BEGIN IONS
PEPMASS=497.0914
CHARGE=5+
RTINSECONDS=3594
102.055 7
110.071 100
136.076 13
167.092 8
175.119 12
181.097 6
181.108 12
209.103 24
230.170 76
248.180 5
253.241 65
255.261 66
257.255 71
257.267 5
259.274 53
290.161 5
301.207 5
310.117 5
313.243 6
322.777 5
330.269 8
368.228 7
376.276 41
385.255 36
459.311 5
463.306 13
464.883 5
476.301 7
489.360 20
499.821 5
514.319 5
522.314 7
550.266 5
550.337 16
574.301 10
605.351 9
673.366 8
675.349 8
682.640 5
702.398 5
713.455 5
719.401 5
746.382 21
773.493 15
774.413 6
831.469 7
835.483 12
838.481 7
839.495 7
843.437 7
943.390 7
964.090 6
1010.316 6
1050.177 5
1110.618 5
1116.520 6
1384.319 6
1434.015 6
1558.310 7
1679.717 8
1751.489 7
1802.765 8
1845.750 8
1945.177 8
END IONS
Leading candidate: HAVSEGTK(+229.16)AVTK(+229.16)YTSSK(+229.16)
Reliability: 85%
Theoretical neutral mass: 2480.4207 Da | Explained intensity: 33% | Bond coverage: 6 of 16 | Protein: Histone H2B (H2B, Q6WV89) | Location: 108-124 | Taxon: Mytilus galloprovincialis | Precursor neutral mass: 2480.421 Da | Residues whose order the peaks leave open: H1-A2, V3-A9, T11-T14
Peak annotations:
- 102.06: immonium E
- 110.07: immonium H
- 136.08: immonium Y
- 181.11: a2
- 209.10: b2
- 230.17: whole tag
- 290.16: b3-H2O
- 376.28: y1
- 463.31: y2
- 550.34: y3
- 605.35: b10(2+)
- 1110.62: b9

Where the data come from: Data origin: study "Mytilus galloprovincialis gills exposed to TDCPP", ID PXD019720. The sample derives from Mytilus galloprovincialis. Proteins were cut into peptides with trypsin. Mass spectrometer used: LTQ Orbitrap Elite.